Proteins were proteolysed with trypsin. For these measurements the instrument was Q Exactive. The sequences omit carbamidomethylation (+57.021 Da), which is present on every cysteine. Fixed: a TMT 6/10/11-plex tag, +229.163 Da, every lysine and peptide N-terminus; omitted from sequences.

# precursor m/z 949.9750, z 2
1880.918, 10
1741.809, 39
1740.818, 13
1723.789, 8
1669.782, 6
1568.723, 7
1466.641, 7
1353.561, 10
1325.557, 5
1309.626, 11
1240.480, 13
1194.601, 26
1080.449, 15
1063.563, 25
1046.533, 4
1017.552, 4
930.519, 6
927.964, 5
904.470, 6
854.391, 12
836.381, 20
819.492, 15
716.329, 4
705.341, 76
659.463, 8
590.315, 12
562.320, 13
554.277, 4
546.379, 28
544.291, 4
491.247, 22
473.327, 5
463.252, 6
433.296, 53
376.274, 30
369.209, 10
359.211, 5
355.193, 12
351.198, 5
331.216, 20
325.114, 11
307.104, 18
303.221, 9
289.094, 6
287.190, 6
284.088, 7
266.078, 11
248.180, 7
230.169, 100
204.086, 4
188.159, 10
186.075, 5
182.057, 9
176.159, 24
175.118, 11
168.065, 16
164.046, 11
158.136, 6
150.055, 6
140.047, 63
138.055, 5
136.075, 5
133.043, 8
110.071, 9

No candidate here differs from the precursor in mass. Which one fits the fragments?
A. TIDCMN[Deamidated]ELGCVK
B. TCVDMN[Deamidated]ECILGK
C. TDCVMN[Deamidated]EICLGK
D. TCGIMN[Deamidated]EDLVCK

Answer: B

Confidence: 95%
Ions assigned: 133.04: imm. C(cam), 230.17: whole tag, 303.22: a1, 331.22: b1, 376.27: y1, 433.30: y2, 463.25: a2, 491.25: b2, 546.38: y3, 562.32: a3, 590.32: b3, 659.46: y4, 705.34: b4, 819.49: y5, 836.38: b5, 930.52: y6-H2O, 1046.53: y7-NH3, 1063.56: y7, 1080.45: b7, 1194.60: y8, 1240.48: b8, 1309.63: y9, 1353.56: b9, 1466.64: b10, 1568.72: y11